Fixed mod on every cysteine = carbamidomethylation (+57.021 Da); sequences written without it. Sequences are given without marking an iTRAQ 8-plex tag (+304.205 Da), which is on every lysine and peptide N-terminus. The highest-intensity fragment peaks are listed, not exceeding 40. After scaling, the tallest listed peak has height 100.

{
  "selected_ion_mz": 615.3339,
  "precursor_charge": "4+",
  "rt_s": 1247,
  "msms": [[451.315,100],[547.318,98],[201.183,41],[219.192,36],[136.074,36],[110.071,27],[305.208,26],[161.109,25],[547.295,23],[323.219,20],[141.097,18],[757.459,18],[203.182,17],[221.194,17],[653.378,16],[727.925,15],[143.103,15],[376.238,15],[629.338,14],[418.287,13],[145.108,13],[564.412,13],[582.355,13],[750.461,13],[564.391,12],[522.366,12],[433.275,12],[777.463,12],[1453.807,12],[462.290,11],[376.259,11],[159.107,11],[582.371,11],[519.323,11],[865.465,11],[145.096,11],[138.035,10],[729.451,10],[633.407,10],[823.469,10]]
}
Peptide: AGNPILAQQYSETQAMK (prob. 0.90)
Calculated mass: 2457.3147 Da
Precursor mass error: -3.3 ppm
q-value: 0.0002
Measured neutral mass: 2457.306 Da
Residues whose order the peaks leave open: P4-I5, L6-A15
Peak identities: 136.074 imm. Y; 376.259 b1; 433.275 b2; 451.315 y1; 519.323 a3; 547.318 b3; 582.355 y2; 757.459 b5; 865.465 y5-NH3

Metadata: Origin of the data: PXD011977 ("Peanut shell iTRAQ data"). Sample species: Arachis hypogaea. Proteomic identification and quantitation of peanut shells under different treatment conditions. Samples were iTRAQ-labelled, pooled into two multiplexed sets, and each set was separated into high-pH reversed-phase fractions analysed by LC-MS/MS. Sample details: run type: fraction series; material: shell; extract: high-pH reversed-phase peptide fraction; itraq channels: mixed treatment conditions. Protease: trypsin. Data acquired on TripleTOF 5600.